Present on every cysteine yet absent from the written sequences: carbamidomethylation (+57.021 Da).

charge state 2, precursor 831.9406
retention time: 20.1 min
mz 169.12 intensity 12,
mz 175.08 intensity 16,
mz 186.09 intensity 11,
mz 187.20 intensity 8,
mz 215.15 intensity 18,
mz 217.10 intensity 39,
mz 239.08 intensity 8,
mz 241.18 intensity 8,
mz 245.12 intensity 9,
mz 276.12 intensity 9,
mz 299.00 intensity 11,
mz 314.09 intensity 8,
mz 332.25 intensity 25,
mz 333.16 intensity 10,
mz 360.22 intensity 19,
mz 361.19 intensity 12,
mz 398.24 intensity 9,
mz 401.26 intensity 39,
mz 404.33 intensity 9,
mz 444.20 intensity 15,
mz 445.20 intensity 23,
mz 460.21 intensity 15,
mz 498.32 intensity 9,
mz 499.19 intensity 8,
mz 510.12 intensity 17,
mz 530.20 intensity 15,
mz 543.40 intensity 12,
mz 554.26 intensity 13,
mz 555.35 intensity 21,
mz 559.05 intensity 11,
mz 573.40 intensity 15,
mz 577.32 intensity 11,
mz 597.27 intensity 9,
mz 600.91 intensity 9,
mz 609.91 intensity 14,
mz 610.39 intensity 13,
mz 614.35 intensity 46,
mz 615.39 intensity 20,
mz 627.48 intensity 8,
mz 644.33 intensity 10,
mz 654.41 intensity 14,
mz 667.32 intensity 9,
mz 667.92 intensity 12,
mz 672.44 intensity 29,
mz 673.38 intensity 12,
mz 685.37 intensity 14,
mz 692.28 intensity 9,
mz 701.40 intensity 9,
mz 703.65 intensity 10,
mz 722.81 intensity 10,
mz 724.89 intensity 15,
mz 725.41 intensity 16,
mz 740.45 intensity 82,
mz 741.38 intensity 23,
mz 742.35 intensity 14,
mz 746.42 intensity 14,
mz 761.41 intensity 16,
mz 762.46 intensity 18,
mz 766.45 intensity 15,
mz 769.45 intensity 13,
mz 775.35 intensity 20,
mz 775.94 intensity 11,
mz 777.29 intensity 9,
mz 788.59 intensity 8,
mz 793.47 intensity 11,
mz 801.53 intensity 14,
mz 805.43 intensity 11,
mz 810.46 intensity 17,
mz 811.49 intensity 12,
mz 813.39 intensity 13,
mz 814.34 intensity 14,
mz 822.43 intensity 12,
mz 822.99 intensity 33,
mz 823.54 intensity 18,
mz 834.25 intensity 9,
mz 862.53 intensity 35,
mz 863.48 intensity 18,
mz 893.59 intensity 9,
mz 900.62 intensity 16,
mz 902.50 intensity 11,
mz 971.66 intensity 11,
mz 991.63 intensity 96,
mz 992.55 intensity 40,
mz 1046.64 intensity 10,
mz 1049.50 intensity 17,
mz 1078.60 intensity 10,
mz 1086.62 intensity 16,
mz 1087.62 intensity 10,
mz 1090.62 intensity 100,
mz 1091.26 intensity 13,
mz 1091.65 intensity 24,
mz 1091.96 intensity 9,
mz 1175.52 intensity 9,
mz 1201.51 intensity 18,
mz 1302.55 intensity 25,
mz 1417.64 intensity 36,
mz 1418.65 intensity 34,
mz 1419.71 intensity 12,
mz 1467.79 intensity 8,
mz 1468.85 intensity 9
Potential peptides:
1) ITDDKVETFPIAGTR (99%)
Mods: none; Chemical formula: C73H119N19O25; Calculated monoisotopic mass: 1661.8625 Da; Precursor error: +2.5 ppm; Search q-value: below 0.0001; Taxon: Nitrosopumilus maritimus; Measured neutral mass: 1661.867 Da; Order taken from the database: I1-T2, P10-I11, A12-G13
Assigned peaks: 175.08 is y1, 215.15 is b2, 276.12 is y2, 401.26 is b7^2+, 404.33 is y4, 445.20 is b4, 555.35 is b5-H2O, 573.40 is b5, 609.91 is y11^2+, 614.35 is y6, 615.39 is y6 isotope, 644.33 is a6, 654.41 is b6-H2O, 672.44 is b6, 673.38 is b6 isotope, 724.89 is y13^2+, 761.41 is y7, 801.53 is b7, 822.99 is precursor-H2O^2+, 862.53 is y8, 863.48 is y8 isotope, 902.50 is b8, 991.63 is y9, 992.55 is y9 isotope, 1049.50 is b9, 1090.62 is y10

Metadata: Taxonomy: Nitrosopumilus maritimus SCM1. Sample conditions: strain: SCM1; material: whole cells; medium: trace metal clean medium with 1 mM ammonia. Proteolysis: trypsin. Spectrometer: Orbitrap Fusion. Low-resolution MS/MS; allow 0.5 m/z on fragment masses.